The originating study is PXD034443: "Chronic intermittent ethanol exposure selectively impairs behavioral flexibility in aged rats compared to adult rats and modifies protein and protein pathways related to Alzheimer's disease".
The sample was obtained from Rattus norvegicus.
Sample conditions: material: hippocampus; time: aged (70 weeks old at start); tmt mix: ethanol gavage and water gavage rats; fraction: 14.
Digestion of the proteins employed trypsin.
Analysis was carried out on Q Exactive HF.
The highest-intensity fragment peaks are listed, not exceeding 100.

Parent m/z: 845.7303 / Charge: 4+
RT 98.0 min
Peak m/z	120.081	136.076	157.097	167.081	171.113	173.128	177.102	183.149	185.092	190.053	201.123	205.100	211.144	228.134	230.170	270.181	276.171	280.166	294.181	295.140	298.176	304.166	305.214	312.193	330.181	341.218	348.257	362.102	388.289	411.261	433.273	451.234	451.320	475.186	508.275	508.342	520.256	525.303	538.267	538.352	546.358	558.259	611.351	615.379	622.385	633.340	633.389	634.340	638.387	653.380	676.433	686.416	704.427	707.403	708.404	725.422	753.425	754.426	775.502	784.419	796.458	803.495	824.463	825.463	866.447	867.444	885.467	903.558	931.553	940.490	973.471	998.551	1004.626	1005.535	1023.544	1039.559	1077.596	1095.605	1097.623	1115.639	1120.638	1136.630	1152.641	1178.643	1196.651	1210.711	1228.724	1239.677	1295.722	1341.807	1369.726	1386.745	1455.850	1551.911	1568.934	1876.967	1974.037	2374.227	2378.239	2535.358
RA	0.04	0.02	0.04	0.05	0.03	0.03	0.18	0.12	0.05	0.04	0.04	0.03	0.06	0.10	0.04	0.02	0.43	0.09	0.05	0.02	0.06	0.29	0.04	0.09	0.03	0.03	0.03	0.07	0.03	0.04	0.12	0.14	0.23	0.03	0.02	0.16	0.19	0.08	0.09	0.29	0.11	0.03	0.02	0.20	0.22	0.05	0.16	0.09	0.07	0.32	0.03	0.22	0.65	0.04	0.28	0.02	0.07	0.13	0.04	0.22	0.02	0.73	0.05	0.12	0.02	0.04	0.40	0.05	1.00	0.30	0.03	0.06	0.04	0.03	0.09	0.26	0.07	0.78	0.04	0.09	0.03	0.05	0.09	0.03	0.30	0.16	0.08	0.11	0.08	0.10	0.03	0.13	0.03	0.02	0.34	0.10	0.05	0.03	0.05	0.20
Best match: [TMTpro]-QISAVQPSIINLSAASSLVTPITMDSK[TMTpro]
Confidence in the match: very high
Lower-ranked matches: -
Explained intensity: 63%
Bonds covered: 20 of 26
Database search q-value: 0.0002
Annotated peaks:
b(6)+	931.55
y(7)+	1095.61
b(5)+	803.50
b(4)+	704.43
y(5)+	885.47
b(12)+	1568.93
y(3)+	653.38
y(8)+	1196.65
y(2)+	538.35
y(1)+	451.32
y(4)+	784.42
b(4)-H2O+	686.42
b(3)-H2O+	615.38
b(3)+	633.39
b(9)-H2O+	1210.71
internal PI-CO	183.15
b(1)+	433.27
b(2)+	546.36
b(10)+	1341.81
internal VQ	228.13
internal TPI	312.19
internal PSI-H2O	280.17
b(8)+	1115.64
internal PSIIN	525.30
y(9)+	1295.72
b(9)+	1228.72
internal PSIINL	638.39
y(7)-H2O+	1077.60
y(6)+	998.55
internal PI	211.14
internal PSI	298.18
internal PS-H2O	167.08
internal PS	185.09
a(6)+	903.56
internal TPI-H2O	294.18
whole tag	305.21
b(8)-H2O+	1097.62
internal IS	201.12
internal PSII	411.26
internal PS-CO	157.10
a(5)+	775.50
internal PITMD	558.26
a(4)+	676.43
y(8)-H2O+	1178.64
internal IIN	341.22
internal IS-CO	173.13
b(11)+	1455.85
internal AV	171.11
b(12)-NH3+	1551.91